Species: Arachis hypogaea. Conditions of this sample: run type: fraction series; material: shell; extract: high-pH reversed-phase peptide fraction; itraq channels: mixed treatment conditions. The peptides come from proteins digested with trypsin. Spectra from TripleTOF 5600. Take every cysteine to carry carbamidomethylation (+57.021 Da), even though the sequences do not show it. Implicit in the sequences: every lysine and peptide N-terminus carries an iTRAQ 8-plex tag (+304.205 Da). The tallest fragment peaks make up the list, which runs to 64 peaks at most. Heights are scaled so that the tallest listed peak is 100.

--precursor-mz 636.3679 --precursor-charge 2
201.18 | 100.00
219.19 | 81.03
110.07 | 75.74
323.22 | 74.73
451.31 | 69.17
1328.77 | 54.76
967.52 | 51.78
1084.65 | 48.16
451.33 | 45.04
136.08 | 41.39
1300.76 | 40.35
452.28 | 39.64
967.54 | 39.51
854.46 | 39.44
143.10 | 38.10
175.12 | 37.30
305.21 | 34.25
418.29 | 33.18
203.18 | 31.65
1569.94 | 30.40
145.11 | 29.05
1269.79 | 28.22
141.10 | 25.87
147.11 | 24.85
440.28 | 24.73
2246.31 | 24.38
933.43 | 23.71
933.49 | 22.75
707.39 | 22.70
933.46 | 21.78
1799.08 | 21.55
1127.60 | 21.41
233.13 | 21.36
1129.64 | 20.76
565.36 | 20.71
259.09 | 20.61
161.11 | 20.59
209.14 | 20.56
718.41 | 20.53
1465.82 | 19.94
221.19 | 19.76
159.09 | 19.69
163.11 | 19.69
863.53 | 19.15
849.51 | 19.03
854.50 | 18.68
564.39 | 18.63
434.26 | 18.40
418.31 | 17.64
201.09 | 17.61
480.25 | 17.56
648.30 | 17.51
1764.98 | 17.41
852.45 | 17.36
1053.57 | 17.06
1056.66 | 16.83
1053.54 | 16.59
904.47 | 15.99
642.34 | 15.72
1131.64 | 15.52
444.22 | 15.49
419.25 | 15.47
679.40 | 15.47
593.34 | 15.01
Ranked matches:
  LFNLAYAR	probable, 90%
PTMs: only the fixed ones; Theoretical neutral mass: 1270.7341 Da; Backbone bonds with an ion: 6 of 7; Neutral mass: 1270.721 Da; Residues whose order the peaks leave open: Y6-A7
Identified fragments:
ion	m/z
y1	175.12
y4	480.25
y5	593.34
y6	707.39
y7	854.46
b1	418.29
b2	565.36
b3	679.40
b5	863.53
imm(Y)	136.08